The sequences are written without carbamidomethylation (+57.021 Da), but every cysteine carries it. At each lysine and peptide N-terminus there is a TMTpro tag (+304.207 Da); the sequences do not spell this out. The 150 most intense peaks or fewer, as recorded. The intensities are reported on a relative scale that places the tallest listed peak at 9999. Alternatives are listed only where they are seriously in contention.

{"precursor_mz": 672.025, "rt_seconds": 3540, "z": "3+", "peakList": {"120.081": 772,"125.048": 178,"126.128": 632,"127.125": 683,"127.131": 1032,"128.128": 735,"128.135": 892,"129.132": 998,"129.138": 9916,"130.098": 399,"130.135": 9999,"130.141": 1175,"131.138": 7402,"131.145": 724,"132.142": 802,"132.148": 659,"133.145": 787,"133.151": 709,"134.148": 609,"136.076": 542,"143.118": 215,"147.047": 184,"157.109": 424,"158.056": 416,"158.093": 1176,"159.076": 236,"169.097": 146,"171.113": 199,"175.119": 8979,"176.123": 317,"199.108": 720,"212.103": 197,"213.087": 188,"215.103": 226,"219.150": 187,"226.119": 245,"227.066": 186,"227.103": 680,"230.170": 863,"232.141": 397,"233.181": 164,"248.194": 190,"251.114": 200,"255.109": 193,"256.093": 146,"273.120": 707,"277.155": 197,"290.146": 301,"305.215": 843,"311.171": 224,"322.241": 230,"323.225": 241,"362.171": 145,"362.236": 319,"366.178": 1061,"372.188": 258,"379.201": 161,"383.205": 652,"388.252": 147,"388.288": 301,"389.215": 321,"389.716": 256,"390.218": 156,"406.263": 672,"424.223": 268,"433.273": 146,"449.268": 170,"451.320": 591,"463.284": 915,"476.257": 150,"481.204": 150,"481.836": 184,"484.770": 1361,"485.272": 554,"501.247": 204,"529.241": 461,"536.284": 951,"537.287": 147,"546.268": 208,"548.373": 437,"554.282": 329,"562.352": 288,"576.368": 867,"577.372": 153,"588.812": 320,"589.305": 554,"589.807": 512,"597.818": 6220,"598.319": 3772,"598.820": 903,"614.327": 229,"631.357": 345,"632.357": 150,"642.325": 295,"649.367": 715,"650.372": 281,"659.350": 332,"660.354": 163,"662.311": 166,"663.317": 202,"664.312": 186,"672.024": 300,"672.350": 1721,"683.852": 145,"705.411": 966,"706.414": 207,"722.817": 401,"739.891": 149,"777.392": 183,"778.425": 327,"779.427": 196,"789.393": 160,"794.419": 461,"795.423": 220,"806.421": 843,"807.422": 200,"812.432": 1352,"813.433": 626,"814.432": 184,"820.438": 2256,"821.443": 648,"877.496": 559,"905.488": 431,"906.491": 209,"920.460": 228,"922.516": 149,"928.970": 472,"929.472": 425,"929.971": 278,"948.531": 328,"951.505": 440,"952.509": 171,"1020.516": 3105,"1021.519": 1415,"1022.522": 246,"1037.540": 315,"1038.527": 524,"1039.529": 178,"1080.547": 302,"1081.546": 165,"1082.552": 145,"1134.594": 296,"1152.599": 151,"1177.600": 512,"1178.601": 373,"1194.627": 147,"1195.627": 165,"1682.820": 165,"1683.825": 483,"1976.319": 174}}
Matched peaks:
175.119 → y1
290.146 → y2
389.215 → y3
536.284 → y4
649.367 → y5
812.432 → y6
484.770 → y7(2+)
1194.627 → y9
597.818 → y9(2+)
406.263 → b1
463.284 → b2
576.368 → b3
705.411 → b4
820.438 → b5
739.891 → b10(2+)
157.109 → y1-18
158.093 → y1-17
273.120 → y2-17
372.188 → y3-17
631.357 → y5-18
794.419 → y6-18
951.505 → y7-17
476.257 → y7-17(2+)
1080.547 → y8-17
1177.600 → y9-17
588.812 → y9-18(2+)
589.305 → y9-17(2+)
548.373 → a3
672.024 → precursor(3+)
143.118 → GL-28 internal
171.113 → GL internal
199.108 → PE-28 internal
213.087 → DP internal
215.103 → VD internal
227.103 → PE internal
277.155 → YL internal
362.171 → FVD internal
383.205 → PER internal
424.223 → YLF internal
546.268 → PERY internal
659.350 → PERYL internal
806.421 → PERYLF internal
120.081 → imm(F)
136.076 → imm(Y)
305.215 → tag ion
126.128 → reporter ion
127.125 → reporter ion
127.131 → reporter ion
128.128 → reporter ion
128.135 → reporter ion
129.132 → reporter ion
129.138 → reporter ion
130.135 → reporter ion
130.141 → reporter ion
131.138 → reporter ion
131.145 → reporter ion
132.142 → reporter ion
132.148 → reporter ion
133.145 → reporter ion
133.151 → reporter ion
134.148 → reporter ion
176.123 → y1 isotope
390.218 → y3 isotope
485.272 → y7(2+) isotope
537.287 → y4 isotope
577.372 → b3 isotope
589.807 → y9-17(2+) isotope
598.319 → y9(2+) isotope
598.820 → y9(2+) 2nd isotope
632.357 → y5-18 isotope
650.372 → y5 isotope
660.354 → PERYL internal isotope
706.414 → b4 isotope
795.423 → y6-18 isotope
807.422 → PERYLF internal isotope
813.433 → y6 isotope
814.432 → y6 2nd isotope
821.443 → b5 isotope
952.509 → y7-17 isotope
1081.546 → y8-17 isotope
1082.552 → y8-17 2nd isotope
1178.601 → y9-17 isotope
1195.627 → y9 isotope
Possible peptides:
1. TGLEDPERYLFVDR 0.99
Modifications: only the fixed ones; Elemental formula: C84[13C]7H141N21[15N]2O28; Calculated mass: 2013.0492 Da; Intensity explained: 78%; Bonds covered: 12 of 13; Protein match: Myosin-10 (Myh10, Q9JLT0); Residues: 5-18; Measured neutral mass: 2013.053 Da; Order not fixed by the main ion series: P6-E7

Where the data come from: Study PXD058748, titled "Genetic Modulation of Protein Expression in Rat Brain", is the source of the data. The sample was taken from Rattus norvegicus. The sample: material: whole brain. The peptides result from digestion with trypsin. Data were collected with HCD fragmentation on Orbitrap Fusion.